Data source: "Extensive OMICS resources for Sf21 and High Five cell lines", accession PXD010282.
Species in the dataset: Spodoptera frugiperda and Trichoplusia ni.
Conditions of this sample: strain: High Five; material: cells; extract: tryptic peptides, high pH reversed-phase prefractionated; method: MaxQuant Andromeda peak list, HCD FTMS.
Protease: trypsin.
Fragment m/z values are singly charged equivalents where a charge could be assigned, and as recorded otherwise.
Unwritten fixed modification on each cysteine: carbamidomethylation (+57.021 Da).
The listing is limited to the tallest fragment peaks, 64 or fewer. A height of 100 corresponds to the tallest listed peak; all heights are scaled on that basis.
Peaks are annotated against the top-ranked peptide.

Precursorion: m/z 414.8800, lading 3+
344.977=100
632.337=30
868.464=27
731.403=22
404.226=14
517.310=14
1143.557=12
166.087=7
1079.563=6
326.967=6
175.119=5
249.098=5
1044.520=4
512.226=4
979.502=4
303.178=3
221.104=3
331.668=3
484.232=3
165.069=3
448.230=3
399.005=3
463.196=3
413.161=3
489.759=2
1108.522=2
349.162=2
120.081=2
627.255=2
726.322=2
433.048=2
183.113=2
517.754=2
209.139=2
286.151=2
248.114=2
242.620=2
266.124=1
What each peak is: y1 +R 175.119, y2 +Q 303.178, y3 +T 404.226, y4 +I 517.310, y5 +D 632.337, y6 +V 731.403, y7 +H 868.464, y9 +M(ox)Q 1143.557, b4 512.226, b6 +VD 726.322, y2-17 286.151, y8-17 979.502, y8-18^2 489.759, y9-64 1079.563, b2-64 183.113, b4-64 448.230, a4 484.232, internal-QH 266.124, internal-M(ox)QH 413.161
Sequence: VM(ox)QHVDITQR, confident, 99%
PTMs: oxidation on M2 | Molecular formula: C51H87N17O17S | Calculated monoisotopic mass: 1241.6187 Da | Mass error: -0.4 ppm | Bond coverage: 8 of 9 | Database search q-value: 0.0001 | Protein match: Prefoldin subunit 1 (LOC113495979, A0A7E5VR98) | Protein positions: 40-49 | Taxon: Trichoplusia ni | Observed mass: 1241.618 Da | Residues whose order the peaks leave open: M2-Q3